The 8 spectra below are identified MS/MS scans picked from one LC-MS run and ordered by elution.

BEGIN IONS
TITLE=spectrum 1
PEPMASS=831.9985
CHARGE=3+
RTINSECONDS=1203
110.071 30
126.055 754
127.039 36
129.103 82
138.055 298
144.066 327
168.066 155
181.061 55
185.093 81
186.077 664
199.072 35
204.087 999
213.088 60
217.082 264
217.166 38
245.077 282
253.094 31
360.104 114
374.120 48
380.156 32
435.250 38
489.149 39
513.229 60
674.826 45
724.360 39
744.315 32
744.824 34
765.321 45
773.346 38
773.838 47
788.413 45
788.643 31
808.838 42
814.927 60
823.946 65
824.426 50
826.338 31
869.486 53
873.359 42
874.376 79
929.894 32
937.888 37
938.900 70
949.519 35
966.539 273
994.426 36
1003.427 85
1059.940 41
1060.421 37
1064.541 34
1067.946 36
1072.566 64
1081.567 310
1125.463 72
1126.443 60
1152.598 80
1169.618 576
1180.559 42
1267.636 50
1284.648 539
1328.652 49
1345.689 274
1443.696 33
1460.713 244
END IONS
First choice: DEDEEETTGKAEEHEHDHDEL - fairly high, 90%
Mods: none
Elemental formula: C99H144N28O48
Explained intensity: 16%
Cleavages seen: 9 of 20
From protein: Calreticulin (LOC103507061, A0A3Q0IT49)
Explained peaks:
imm(H) 110.071
a2 217.082
b2 245.077
b3 360.104
b4 489.149
y4 513.229
y12++ 744.824
y6 765.321
y13++ 773.346
prec-NH3+++ 826.338
y15++ 874.376
y16-H2O++ 929.894
y16++ 938.900
y17-H2O++ 994.426
y17++ 1003.427
y18++ 1067.946
y19++ 1125.463

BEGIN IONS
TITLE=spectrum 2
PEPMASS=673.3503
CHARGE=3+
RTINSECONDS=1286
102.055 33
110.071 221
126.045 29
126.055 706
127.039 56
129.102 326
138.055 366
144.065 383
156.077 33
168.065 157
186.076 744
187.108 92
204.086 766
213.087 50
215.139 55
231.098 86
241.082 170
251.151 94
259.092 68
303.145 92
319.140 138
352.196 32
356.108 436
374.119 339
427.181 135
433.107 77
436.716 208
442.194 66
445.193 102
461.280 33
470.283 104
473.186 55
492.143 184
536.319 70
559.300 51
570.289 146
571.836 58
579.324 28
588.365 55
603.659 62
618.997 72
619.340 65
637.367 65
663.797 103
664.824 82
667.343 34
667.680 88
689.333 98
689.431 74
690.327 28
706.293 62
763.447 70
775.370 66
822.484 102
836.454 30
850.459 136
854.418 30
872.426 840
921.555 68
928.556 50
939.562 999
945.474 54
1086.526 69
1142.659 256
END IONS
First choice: KAEHLAIKAAAAHSYHHY - fairly high, 90%
Mods: none
Elemental formula: C92H136N28O24
Explained intensity: 8%
Cleavages seen: 5 of 17
From protein: Cuticle protein 65-like (LOC103514026, A0A1S3DAU1)
Explained peaks:
imm(E) 102.055
imm(H) 110.071
y2 319.140
b5 579.324
prec-H2O+++ 667.343
prec-NH3+++ 667.680
y5 706.293
b7 763.447
b16++ 850.459
y17++ 945.474

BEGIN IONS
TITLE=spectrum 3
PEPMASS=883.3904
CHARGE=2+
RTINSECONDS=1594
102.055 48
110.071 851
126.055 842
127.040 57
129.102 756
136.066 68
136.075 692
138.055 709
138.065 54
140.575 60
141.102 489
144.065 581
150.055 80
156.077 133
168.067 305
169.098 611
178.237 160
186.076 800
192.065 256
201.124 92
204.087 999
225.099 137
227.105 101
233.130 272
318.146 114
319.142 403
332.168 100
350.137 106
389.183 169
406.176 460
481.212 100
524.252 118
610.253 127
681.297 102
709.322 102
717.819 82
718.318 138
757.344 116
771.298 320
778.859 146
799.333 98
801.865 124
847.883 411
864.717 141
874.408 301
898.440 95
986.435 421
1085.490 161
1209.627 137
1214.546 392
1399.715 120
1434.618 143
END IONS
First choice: APYGYEVSKSYDSHY - high, 99%
Mods: none
Elemental formula: C81H108N18O27
Explained intensity: 47%
Cleavages seen: 10 of 14
From protein: Cuticle protein 16.5-like (LOC113469420, A0A3Q0J396)
Explained peaks:
imm(E) 102.055
imm(H) 110.071
imm(Y) 136.075
a2 141.102
b2 169.098
int. SH 225.099
int. PYG 318.146
y2 319.142
b3 332.168
int. GYE 350.137
b4 389.183
y3 406.176
int. PYGY 481.212
int. PYGYE 610.253
b6 681.297
int. PYGYEV 709.322
y12++ 717.819
y12++ isotope 718.318
y6 771.298
y13++ 799.333
y14++ 847.883
y8 986.435
y9 1085.490
y10 1214.546
y12 1434.618

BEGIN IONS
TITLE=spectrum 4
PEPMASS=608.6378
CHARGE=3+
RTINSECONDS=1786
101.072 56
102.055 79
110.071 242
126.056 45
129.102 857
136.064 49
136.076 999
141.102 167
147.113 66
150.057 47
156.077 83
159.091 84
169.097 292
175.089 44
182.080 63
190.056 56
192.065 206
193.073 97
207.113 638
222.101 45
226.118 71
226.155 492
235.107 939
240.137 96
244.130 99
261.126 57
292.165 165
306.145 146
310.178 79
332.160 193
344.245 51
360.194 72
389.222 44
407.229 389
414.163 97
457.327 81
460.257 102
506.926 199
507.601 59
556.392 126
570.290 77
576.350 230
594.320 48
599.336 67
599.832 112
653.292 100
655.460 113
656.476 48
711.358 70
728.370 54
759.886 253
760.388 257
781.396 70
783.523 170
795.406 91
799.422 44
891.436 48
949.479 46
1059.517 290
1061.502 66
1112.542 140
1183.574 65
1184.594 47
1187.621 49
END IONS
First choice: YAAPAYKPAYSAYPKY - high, 99%
Mods: none
Elemental formula: C90H122N18O23
Explained intensity: 61%
Cleavages seen: 12 of 15
From protein: Cuticle protein 7-like (LOC103507855, A0A1S3CYX2)
Explained peaks:
imm(Y) 136.076
int. AP-CO 141.102
int. AP 169.097
y1 182.080
a2 207.113
int. KP 226.155
b2 235.107
y2-H2O 292.165
b3 306.145
y2 310.178
int. PAY 332.160
y3 407.229
int. PAYK 460.257
y13+++ 506.926
y4 570.290
y10++ 594.320
int. PAYSAY 653.292
y12++ 711.358
y6 728.370
y13++ 759.886
y13++ isotope 760.388
y14++ 795.406
y7 891.436
y9 1059.517
b11 1183.574
y10 1187.621

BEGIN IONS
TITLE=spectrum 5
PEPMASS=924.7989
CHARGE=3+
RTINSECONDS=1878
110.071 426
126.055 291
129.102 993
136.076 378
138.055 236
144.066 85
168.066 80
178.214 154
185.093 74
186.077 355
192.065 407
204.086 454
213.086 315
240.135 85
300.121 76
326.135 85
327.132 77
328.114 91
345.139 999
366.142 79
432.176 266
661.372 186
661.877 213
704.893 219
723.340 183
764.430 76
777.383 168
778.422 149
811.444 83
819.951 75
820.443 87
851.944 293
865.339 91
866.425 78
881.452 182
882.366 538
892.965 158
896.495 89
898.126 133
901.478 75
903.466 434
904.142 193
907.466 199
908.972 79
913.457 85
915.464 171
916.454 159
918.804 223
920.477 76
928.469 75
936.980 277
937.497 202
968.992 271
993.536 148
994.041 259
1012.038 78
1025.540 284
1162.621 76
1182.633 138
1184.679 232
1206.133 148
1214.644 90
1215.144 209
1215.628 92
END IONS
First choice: KPIVREFKADHSFM[Oxidation]YAIKYSPDN - fairly high, 90%
Mods: oxidation on M14
Elemental formula: C127H190N32O36S
Explained intensity: 43%
Cleavages seen: 10 of 22
From protein: Uncharacterized protein LOC113471532 (LOC113471532, A0A3Q0JIL5)
Explained peaks:
imm(H) 110.071
imm(Y) 136.076
int. SPD 300.121
y3-H2O 327.132
y3-NH3 328.114
y3 345.139
y4 432.176
b11++ 661.372
b11++ isotope 661.877
b12++ 704.893
y6 723.340
b13++ 778.422
b14++ 851.944
prec-CH4SO+++ 903.466
y8 907.466
prec-H2O+++ 918.804
b16++ 968.992
b17++ 1025.540
b19-NH3++ 1162.621
b10 1184.679
b20-NH3++ 1206.133
b20++ 1214.644
b20++ isotope 1215.144

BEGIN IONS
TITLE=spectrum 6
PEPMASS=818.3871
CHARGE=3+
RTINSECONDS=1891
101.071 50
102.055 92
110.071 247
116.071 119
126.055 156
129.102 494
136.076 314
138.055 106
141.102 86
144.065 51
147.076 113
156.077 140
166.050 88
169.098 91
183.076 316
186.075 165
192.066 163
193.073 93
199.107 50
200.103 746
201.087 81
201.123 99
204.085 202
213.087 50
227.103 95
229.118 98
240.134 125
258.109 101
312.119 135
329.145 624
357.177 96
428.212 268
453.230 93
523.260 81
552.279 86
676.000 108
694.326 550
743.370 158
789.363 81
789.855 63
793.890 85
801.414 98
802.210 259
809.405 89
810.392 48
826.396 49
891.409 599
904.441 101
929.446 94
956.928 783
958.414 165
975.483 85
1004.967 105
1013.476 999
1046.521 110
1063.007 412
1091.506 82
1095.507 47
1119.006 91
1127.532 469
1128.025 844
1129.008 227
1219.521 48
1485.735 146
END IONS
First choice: AQEVIMFGNQQNRAGDGRNNYA - fairly high, 90%
Mods: none
Elemental formula: C101H157N35O35S
Explained intensity: 61%
Cleavages seen: 7 of 21
From protein: Prohormone-2-like (LOC103508851, A0A3Q0IS93)
Explained peaks:
imm(Q) 101.071
imm(E) 102.055
imm(Y) 136.076
b2-NH3 183.076
b2 200.103
int. EV-CO 201.123
int. EV 229.118
int. QE 258.109
b3-NH3 312.119
b3 329.145
int. QEV 357.177
b4 428.212
y6 694.326
y14++ 789.363
y16++ 891.409
y17++ 956.928
y18-NH3++ 1004.967
y18++ 1013.476
y19++ 1063.007
y20-NH3++ 1119.006
y20++ 1127.532
y20++ isotope 1128.025

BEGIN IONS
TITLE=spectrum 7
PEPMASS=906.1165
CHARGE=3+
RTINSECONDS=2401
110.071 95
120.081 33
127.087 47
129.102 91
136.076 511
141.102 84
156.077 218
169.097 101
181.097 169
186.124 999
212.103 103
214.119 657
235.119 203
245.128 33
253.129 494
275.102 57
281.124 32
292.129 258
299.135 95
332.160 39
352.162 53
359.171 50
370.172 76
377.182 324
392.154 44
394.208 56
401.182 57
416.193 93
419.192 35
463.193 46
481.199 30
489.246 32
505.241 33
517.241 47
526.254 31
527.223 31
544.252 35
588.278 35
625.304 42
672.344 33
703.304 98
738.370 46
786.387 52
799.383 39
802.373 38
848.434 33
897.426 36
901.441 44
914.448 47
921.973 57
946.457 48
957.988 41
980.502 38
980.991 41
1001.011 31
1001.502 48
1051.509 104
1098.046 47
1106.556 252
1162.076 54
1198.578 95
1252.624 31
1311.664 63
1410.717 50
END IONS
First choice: NVYQPNSAFADVVIFHQNKQYPH - high, 99%
Mods: none
Elemental formula: C125H178N34O35
Explained intensity: 78%
Cleavages seen: 17 of 22
Explained peaks:
imm(H) 110.071
imm(F) 120.081
imm(Y) 136.076
y1 156.077
a2 186.124
int. PN 212.103
b2 214.119
y2-H2O 235.119
y2 253.129
int. PNS-H2O 281.124
int. YQ 292.129
int. PNS 299.135
b3-H2O 359.171
int. PNSA 370.172
b3 377.182
y3 416.193
b4 505.241
int. PNSAF 517.241
y8++ 526.254
y4-NH3 527.223
y4 544.252
int. PNSAFA 588.278
y5 672.344
y6 786.387
y14++ 848.434
y7-NH3 897.426
y7 914.448
y15++ 921.973
y17++ 1001.011
y8 1051.509
y19-NH3++ 1098.046
y19++ 1106.556
y20-NH3++ 1162.076
y9 1198.578
y10 1311.664
y11 1410.717

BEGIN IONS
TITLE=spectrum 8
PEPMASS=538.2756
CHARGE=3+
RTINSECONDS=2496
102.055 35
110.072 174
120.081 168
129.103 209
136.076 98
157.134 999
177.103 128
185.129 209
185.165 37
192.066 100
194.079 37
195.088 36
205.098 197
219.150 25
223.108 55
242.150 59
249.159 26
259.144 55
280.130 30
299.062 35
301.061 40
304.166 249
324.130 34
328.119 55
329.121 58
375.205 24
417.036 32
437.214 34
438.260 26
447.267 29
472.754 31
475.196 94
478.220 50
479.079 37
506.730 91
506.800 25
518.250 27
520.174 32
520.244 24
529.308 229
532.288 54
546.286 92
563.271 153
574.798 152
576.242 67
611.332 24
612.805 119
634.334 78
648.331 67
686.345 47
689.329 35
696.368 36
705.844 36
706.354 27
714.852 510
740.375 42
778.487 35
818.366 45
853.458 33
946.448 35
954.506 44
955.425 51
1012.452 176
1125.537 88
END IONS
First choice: AIGFVIGHEITHGFD - high, 99%
Mods: none
Elemental formula: C75H109N19O21
Explained intensity: 65%
Cleavages seen: 10 of 14
Explained peaks:
imm(E) 102.055
imm(H) 110.072
imm(F) 120.081
a2 157.134
int. GF-CO 177.103
b2 185.129
int. GH 195.088
int. GF 205.098
b3 242.150
int. GFV 304.166
int. GHE 324.130
int. IGHE 437.214
y4 475.196
y8++ 478.220
y9++ 506.730
y10++ 563.271
y5 576.242
y11++ 612.805
y12++ 686.345
y6 689.329
y13-H2O++ 705.844
y13++ 714.852
y7 818.366
y8 955.425
y9 1012.452
y10 1125.537

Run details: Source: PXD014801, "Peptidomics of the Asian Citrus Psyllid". Material from Diaphorina citri was analysed. Peptides extracted with phenol, chloroform/methanol or TCA/acetone methods, separated by centrifugal ultrafiltration, desalted, and analysed by high-resolution LC-MS/MS on an Orbitrap Fusion Lumos. Protease: none. Data acquired on Orbitrap Fusion Lumos.